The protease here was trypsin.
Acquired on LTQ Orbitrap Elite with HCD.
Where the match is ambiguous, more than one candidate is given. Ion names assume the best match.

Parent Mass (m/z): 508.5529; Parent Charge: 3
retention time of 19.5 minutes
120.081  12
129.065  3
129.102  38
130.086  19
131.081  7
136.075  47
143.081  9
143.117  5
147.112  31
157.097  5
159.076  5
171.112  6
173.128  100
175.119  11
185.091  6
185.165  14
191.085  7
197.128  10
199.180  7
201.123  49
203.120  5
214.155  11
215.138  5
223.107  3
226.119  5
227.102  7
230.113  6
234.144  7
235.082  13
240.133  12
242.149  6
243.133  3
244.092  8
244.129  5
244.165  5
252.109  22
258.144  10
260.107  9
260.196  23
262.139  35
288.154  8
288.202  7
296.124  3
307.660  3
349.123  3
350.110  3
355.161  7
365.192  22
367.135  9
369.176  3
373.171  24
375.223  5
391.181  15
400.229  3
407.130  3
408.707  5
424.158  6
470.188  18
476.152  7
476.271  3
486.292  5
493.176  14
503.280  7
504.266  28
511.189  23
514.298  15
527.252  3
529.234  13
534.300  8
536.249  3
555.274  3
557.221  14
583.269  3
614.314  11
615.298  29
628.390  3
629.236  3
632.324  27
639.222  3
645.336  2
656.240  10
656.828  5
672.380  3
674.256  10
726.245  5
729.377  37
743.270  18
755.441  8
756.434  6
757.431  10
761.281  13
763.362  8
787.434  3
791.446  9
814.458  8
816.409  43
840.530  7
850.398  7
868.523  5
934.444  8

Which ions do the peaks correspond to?
| m/z | ion |
|---|---|
| 129.102 | y1-H2O |
| 130.086 | y1-NH3 |
| 136.075 | Imm-Y |
| 147.112 | y1 |
| 235.082 | b2-NH3 |
| 244.129 | y2-H2O |
| 252.109 | b2 |
| 262.139 | y2 |
| 307.660 | y5-H2O²⁺ |
| 349.123 | b3-H2O |
| 350.110 | b3-NH3 |
| 367.135 | b3 |
| 373.171 | y3-H2O |
| 391.181 | y3 |
| 407.130 | b4-NH3 |
| 424.158 | b4 |
| 493.176 | b5-H2O |
| 504.266 | y4 |
| 511.189 | b5 |
| 614.314 | y5-H2O |
| 615.298 | y5-NH3 |
| 632.324 | y5 |
| 656.240 | b6-H2O |
| 674.256 | b6 |
| 743.270 | b7-H2O |
| 761.281 | b7 |
| 763.362 | y6 |
| 850.398 | y7 |

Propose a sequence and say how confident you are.
NHDGSYSMQIEDK [99%]

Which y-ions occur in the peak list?
y1, y2, y3, y4, y5, y6 and y7.

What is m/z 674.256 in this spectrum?
You are looking at b6 at m/z 674.256, which corresponds to the first 6 residues (NHDGSY), charge 1+.